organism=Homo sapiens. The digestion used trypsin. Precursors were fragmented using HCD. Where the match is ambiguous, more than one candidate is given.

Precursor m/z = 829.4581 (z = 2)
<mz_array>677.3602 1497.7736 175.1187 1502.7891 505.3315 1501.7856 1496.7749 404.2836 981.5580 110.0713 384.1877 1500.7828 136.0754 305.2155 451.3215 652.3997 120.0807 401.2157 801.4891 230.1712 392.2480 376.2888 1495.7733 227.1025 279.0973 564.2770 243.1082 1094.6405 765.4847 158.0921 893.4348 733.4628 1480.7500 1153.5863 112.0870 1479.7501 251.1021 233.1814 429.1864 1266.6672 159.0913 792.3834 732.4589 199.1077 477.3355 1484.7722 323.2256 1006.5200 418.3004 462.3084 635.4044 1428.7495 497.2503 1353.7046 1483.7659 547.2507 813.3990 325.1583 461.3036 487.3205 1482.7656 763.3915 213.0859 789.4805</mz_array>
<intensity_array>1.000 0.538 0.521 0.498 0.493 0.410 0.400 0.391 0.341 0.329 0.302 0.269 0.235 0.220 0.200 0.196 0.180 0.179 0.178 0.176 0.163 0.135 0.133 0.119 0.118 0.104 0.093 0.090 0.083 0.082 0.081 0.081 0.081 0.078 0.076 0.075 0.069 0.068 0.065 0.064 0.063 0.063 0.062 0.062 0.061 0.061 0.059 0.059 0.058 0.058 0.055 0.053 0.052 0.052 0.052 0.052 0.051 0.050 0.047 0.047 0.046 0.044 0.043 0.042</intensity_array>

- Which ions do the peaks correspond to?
  - y1, 175.1187
- y3, 401.2157
- y4, 564.2770
- y5, 677.3602
- y6, 792.3834
- y7, 893.4348
- y8, 1006.5200
- y9, 1153.5863
- y10, 1266.6672
- b1, 392.2480
- b2, 505.3315
- b3, 652.3997
- b4, 765.4847
- b6, 981.5580
- b7, 1094.6405
- y1-NH3, 158.0921
- y3-NH3, 384.1877
- y4-NH3, 547.2507
- b2-H2O, 487.3205
- a2, 477.3355
- internal-PE-CO, 199.1077
- internal-PE, 227.1025
- immonium R-NH3, 112.0870
- immonium F, 120.0807
- immonium Y, 136.0754
- whole tag, 305.2155

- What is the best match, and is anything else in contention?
  [+304.2071]-SLFLTDLYPER
Reliability: confident
Alternative assignments: none found

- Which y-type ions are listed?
  y1, y3, y4, y5, y6, y7, y8, y9 and y10.

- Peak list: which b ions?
  b1, b2, b3, b4, b6 and b7.

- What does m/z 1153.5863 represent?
  The signal at m/z 1153.5863 is annotated y9: the last 9 residues (FLTDLYPER), charge 1+.